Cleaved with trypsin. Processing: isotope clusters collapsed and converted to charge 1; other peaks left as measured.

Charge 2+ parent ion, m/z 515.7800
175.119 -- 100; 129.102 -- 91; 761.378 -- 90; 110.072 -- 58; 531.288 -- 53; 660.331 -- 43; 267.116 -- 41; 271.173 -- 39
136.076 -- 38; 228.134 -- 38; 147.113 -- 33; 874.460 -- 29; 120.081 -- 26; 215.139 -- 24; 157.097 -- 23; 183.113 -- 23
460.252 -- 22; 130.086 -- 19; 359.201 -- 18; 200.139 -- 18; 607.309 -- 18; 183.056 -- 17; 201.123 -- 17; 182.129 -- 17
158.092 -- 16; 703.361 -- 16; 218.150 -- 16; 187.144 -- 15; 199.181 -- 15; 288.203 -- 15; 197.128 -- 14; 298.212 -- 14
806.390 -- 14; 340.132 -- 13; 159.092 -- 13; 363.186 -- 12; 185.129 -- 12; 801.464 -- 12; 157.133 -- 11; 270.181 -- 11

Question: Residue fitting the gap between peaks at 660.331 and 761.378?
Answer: With a residue mass of 101.048, threonine (T) matches the gap of 101.047.

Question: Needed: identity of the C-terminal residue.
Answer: R (arginine).

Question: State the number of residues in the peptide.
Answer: 10 residues in total.

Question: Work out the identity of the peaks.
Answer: 175.119 -> y1+ +R, 460.252 -> y4+ +GVE, 531.288 -> y5+ +A, 660.331 -> y6+ +E, 761.378 -> y7+ +T, 874.460 -> y8+ +I, 157.097 -> b2+ +GV, 270.181 -> b3+ +I, 158.092 -> y1-NH3+, 129.102 -> a2+, 187.144 -> internal IT-CO, 197.128 -> internal IT-H2O, 215.139 -> internal IT, 228.134 -> internal AGV

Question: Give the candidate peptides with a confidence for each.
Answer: GVITEAGVER 99%

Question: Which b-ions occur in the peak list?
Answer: b2 and b3.

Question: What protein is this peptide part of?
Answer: proteasome endopeptidase complex (LOC118263013, A0A2H1VFD5, Spodoptera frugiperda), residues 202 to 211; it is shared, with other genes numbering 1.

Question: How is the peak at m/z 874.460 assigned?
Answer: m/z 874.460 corresponds to y8+, i.e. the last 8 residues (ITEAGVER), charge 1+.